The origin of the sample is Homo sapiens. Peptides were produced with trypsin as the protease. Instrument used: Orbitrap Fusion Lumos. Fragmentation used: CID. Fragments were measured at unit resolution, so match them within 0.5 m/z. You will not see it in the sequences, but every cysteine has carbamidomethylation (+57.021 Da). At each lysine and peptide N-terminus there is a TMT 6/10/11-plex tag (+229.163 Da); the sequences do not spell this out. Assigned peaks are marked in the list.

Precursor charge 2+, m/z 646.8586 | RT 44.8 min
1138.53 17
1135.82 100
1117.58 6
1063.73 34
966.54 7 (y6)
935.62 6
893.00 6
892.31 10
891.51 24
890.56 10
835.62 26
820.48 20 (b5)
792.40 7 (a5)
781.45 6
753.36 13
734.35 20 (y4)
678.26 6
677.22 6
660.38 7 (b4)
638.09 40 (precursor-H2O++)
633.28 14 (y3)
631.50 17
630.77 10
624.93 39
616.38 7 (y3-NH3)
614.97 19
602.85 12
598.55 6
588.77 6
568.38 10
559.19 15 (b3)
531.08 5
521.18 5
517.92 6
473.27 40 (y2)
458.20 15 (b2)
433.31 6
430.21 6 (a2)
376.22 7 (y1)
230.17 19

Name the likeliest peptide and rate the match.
{"PMTTCPK": 0.99}